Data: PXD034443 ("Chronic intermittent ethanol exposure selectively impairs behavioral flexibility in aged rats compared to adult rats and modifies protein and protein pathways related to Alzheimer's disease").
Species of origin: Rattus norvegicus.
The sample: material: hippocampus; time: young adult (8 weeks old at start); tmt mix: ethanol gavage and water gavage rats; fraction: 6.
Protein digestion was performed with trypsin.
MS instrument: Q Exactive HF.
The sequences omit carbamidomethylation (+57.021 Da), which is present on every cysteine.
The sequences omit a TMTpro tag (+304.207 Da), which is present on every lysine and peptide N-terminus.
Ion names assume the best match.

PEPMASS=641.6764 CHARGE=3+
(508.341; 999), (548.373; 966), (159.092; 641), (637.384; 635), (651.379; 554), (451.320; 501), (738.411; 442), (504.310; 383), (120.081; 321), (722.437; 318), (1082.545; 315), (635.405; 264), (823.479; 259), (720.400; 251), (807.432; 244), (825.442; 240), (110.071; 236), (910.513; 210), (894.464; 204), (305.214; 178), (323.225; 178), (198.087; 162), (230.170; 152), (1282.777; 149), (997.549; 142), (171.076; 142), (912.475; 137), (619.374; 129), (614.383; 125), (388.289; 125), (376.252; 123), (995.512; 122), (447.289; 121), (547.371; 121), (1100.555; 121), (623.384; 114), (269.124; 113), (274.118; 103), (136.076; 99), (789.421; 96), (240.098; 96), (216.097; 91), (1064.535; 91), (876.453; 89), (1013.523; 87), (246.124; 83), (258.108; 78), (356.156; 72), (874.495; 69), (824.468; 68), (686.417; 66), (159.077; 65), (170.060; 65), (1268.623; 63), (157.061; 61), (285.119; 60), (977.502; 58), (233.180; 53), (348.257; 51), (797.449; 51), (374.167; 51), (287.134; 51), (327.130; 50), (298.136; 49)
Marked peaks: 451.32 y1 +K, 508.34 y2 +G, 637.38 y3 +E, 376.25 b1 +A, 447.29 b2 +A, 504.31 b3 +G, 651.38 b4 +F, 738.41 b5 +S, 825.44 b6 +S, 912.48 b7 +S, 1013.52 b8 +T, 1100.56 b9 +S, 619.37 y3-18, 720.40 b5-18, 807.43 b6-18, 894.46 b7-18, 995.51 b8-18, 1082.55 b9-18, 1268.62 b10-18, 348.26 a1, 623.38 a4, 797.45 a6, 246.12 internal-SW-28, 274.12 internal-SW, 120.08 F immonium, 159.09 W immonium, 305.21 intact tag
Plausible peptides:
1) AAGFSSSTSWEGK - near certain
Mods: only the fixed ones
Backbone bonds with an ion: 12 of 12
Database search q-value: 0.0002
Protein: ATP-dependent RNA helicase DHX29 (Dhx29, D3ZHW0)
Position in protein: 1187-1199
Species: Rattus norvegicus
Order taken from the database: none